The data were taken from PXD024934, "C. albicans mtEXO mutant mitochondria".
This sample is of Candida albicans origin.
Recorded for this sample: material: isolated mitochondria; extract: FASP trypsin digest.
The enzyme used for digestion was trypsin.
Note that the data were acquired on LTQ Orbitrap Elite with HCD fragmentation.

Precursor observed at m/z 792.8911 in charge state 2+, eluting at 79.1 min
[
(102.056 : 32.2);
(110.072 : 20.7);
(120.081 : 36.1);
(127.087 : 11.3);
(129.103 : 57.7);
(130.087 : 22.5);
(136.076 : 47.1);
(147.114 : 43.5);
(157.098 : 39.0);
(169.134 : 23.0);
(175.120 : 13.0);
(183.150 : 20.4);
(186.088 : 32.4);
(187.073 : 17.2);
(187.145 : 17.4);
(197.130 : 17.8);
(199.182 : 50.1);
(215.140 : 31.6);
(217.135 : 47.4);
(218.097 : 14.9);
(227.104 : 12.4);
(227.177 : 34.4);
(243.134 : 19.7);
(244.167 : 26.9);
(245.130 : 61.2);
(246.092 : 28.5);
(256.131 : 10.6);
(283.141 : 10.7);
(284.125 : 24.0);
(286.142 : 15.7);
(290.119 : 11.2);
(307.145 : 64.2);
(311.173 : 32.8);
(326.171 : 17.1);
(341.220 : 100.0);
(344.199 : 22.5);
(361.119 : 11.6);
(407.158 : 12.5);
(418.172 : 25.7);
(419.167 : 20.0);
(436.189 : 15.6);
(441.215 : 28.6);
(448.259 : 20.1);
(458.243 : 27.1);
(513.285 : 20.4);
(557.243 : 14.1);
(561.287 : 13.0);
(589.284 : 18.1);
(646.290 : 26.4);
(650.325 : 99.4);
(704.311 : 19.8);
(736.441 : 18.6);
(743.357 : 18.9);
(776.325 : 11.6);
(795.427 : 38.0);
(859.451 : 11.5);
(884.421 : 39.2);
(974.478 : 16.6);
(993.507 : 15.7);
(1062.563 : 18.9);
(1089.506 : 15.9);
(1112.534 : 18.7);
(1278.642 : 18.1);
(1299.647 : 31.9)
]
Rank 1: VGEPIDDRGPIEC[+57.0215]K, probability 99%
Precursor mass error: +4.0 ppm
Share of listed intensity explained: 32%
Bonds covered: 9 of 13
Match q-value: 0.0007
Organism: Candida albicans
Neutral mass: 1583.768 Da
Termini: one end was not made by the enzyme
Fragment annotation:
102.056,immonium E
129.103,a2
130.087,y1-NH3
147.114,y1
157.098,b2
284.125,internal GEP
286.142,b3
290.119,y2-NH3
307.145,y2
326.171,internal PID
436.189,y3
650.325,y11++
743.357,y13++
859.451,y7
974.478,y8
1089.506,y9
1278.642,b12
1299.647,y11